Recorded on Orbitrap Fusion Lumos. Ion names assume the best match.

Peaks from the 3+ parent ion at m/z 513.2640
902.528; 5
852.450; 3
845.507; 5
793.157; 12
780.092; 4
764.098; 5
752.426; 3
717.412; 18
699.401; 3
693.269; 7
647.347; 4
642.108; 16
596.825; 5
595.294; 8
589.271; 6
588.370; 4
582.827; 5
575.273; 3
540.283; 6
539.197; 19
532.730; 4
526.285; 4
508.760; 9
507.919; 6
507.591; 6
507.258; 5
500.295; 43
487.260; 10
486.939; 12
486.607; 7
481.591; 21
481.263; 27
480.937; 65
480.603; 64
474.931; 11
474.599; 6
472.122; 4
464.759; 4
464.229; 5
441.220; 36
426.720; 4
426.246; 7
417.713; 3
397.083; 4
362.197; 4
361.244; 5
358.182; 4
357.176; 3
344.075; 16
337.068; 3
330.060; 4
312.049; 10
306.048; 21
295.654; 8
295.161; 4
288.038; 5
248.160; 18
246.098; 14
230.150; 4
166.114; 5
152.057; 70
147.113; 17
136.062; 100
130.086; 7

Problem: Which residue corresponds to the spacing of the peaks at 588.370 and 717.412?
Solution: Gap: 129.042 | Match: glutamate (E) | Residue mass: 129.043

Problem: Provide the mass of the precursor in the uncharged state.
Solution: 1536.770 Da, which is the difference m/z − 1.00728 multiplied by 3.

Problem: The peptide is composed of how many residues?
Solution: Peptide length = 13 residues.

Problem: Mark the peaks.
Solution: {"y1-NH3": 130.086, "y1": 147.113, "y2-H2O": 230.150, "y2": 248.160, "ENL internal": 357.176, "b3": 358.182, "y3": 361.244, "b7-H3PO4²⁺": 362.197, "b8-H3PO4²⁺": 426.720, "b4-H3PO4": 441.220, "p-H3PO4³⁺": 480.603, "p-H3PO4³⁺ M+1": 480.937, "p-H3PO4³⁺ M+2": 481.263, "p-H3PO4³⁺ M+3": 481.591, "y9²⁺": 500.295, "p-H2O³⁺": 507.258, "p-NH3³⁺": 507.591, "p-NH3³⁺ M+1": 507.919, "b9²⁺": 532.730, "b4": 539.197, "b10-H3PO4²⁺": 540.283, "y5": 588.370, "b10²⁺": 589.271, "b6-H3PO4": 595.294, "b11-H3PO4²⁺": 596.825, "b12-H3PO4²⁺": 647.347, "b6": 693.269, "y6-H2O": 699.401, "y6": 717.412, "y7": 845.507, "y8": 902.528}

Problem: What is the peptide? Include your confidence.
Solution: SNRT(+79.97)PGKENLLTK
Confidence in the match: 90%
Other contenders: S(+79.97)NRTPGKENLLTK (5%)

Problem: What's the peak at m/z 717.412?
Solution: It is y6 at m/z 717.412: the last 6 residues (ENLLTK), charge 1+.